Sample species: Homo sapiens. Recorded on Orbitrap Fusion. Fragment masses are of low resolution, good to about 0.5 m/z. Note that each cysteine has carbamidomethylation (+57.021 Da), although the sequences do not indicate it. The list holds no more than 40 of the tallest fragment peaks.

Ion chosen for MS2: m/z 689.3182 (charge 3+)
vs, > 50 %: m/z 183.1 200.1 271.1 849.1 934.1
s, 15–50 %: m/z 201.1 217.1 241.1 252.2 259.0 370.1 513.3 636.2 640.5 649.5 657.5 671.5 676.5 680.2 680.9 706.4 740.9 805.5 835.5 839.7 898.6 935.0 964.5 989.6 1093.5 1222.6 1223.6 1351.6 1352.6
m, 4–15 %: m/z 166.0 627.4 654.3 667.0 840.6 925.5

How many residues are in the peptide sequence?
Residues: 19.

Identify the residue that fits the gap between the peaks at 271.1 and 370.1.
Measured gap 99.0 versus residue mass 99.1: a match to valine (V).

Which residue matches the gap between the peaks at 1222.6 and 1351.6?
It works out to 129.0, which fits glutamate (E) (residue mass 129.0).

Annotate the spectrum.
252.2 [y2 +PK[Label:13C(6)15N(2)]], 513.3 [y5 +SSS], 649.5 [y6 +K[Label:13C(6)15N(2)]], 706.4 [y7 +G], 835.5 [y8 +E], 964.5 [y9 +E], 1093.5 [y10 +E], 1222.6 [y11 +E], 1351.6 [y12 +E], 676.5 [y12²⁺], 740.9 [y13²⁺ +E], 805.5 [y14²⁺ +E], 849.1 [y15²⁺ +S], 898.6 [y16²⁺ +V], 934.1 [y17²⁺ +A], 200.1 [b2 +AQ], 271.1 [b3 +A], 370.1 [b4 +V], 680.9 [b12²⁺], 183.1 [b2-NH3], 1223.6 [y11 isotope], 1352.6 [y12 isotope]

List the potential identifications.
1. AQAVSEEEEEEEGK[Label:13C(6)15N(2)]SSSPK[Label:13C(6)15N(2)] [confident]

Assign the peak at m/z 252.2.
That peak, m/z 252.2, is y2: the last 2 residues (PK), charge 1+.

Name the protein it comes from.
ATP-dependent RNA helicase DDX24 (DDX24, Q9GZR7), residues 78 to 96.

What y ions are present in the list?
y2, y5, y6, y7, y8, y9, y10, y11, y12, y13, y14, y15, y16 and y17.